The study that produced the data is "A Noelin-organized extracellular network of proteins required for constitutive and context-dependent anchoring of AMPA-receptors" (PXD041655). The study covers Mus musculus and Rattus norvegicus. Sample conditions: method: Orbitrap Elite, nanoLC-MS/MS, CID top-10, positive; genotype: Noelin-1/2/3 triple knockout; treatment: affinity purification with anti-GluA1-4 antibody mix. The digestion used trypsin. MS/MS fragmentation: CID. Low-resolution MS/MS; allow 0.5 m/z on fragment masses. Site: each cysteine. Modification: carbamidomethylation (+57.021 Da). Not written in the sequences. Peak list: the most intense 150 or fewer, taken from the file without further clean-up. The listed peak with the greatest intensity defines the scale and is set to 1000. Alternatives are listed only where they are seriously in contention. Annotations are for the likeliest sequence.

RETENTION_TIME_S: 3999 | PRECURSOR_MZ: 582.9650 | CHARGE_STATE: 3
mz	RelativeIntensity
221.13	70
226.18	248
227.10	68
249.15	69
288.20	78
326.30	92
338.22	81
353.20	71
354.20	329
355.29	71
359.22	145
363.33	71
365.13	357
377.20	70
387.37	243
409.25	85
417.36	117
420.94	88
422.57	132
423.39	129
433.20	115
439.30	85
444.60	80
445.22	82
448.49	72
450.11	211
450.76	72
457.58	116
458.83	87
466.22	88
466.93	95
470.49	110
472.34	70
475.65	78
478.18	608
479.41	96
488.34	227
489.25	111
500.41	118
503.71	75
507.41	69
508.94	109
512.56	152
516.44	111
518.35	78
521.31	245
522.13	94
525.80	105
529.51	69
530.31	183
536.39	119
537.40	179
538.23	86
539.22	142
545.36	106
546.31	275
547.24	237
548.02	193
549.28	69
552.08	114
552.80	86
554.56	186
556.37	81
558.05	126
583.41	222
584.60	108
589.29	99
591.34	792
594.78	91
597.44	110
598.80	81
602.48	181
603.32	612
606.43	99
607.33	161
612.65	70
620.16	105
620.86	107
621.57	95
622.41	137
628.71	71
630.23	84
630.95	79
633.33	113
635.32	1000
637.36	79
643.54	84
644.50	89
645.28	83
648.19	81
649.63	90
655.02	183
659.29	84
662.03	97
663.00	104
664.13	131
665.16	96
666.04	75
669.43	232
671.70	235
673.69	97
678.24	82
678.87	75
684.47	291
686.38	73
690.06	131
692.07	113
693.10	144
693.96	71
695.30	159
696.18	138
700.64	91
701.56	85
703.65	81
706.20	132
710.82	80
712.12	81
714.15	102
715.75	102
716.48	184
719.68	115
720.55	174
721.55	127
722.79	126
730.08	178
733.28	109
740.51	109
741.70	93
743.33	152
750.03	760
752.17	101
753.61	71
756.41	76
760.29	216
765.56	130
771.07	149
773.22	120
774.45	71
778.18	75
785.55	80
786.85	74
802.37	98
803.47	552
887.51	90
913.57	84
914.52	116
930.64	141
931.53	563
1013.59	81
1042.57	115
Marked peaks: 288.20 y2 +IR, 359.22 y3 +A, 488.34 y4 +E, 603.32 y5 +N(deam), 716.48 y6 +I, 803.47 y7 +S, 931.53 y8 +Q, 530.31 y9^2+ +Q, 635.32 y11^2+ +IP, 692.07 y12^2+ +L, 365.13 b3 +GFC, 478.18 b4 +L, 591.34 b5 +I, 516.44 b9^2+, 786.85 b14^2+, 507.41 b9-H2O^2+
Top hit: GFCLIPQQSIN(deam)EAIR, 0.98
Mods: deamidation on N11 | Formula: C76H123N21O24S | Theoretical neutral mass: 1745.8771 Da | Precursor error: -2.2 ppm | Intensity explained: 26% | Neutral mass: 1745.873 Da | Order not fixed by the main ion series: G1-C3